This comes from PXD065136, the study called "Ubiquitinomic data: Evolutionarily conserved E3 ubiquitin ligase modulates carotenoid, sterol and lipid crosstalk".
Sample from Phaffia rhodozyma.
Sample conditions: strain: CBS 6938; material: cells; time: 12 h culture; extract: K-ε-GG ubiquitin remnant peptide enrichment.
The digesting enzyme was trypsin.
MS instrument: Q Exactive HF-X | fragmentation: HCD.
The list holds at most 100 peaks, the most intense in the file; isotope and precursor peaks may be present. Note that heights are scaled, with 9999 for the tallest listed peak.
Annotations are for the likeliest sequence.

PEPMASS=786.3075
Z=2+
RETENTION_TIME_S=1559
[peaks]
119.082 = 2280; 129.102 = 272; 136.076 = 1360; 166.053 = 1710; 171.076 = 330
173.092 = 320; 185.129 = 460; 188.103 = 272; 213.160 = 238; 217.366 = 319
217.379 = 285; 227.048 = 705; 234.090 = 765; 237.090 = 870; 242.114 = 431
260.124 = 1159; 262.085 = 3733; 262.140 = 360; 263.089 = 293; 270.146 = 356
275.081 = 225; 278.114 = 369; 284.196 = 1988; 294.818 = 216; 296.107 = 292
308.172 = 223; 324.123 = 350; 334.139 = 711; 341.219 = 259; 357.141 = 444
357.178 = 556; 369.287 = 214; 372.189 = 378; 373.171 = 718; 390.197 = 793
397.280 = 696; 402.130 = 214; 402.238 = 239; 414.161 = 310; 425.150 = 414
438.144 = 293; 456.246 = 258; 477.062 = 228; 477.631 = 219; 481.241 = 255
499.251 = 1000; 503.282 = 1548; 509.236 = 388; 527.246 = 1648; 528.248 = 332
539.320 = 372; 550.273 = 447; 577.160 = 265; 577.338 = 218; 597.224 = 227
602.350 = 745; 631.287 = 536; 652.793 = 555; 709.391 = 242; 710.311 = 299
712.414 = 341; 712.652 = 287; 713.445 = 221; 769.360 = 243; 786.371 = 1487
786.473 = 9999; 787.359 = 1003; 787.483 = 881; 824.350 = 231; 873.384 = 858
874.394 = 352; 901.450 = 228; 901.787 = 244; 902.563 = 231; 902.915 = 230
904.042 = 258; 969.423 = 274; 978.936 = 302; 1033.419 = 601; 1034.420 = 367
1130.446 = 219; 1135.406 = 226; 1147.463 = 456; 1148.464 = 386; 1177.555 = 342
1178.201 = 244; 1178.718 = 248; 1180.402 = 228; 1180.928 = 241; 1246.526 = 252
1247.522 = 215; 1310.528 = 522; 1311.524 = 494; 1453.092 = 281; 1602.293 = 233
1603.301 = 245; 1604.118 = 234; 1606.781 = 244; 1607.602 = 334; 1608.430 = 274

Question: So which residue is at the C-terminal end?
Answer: Methionine, M.

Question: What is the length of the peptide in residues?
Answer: Residue count: 14.

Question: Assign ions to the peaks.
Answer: 136.076: Imm-Y, 166.053: y1, 173.092: y2-CH4SO, 234.090: a2, 237.090: y2, 260.124: y3-CH4SO, 262.085: b2, 263.089: b2 13C, 275.081: int C[Carbamidomethyl]GG, 308.172: int GHI, 324.123: y3, 425.150: b3, 438.144: int C[Carbamidomethyl]YN, 631.287: y6, 873.384: y9, 874.394: y9 13C, 969.423: y10-CH4SO, 1033.419: y10, 1034.420: y10 13C, 1130.446: y11-NH3, 1135.406: b10, 1147.463: y11, 1148.464: y11 13C, 1246.526: y12-CH4SO, 1247.522: y12-CH4SO 13C, 1310.528: y12, 1311.524: y12 13C

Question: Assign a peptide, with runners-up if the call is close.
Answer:
- TC[Carbamidomethyl]YNC[Carbamidomethyl]GGQGHISAM[Oxidation] (99%)

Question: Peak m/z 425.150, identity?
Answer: The ion observed at m/z 425.150 is b3. It represents the first 3 residues (TCY), charge 1+.

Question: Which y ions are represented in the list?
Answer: y1, y2, y3, y6, y9, y10, y11 and y12.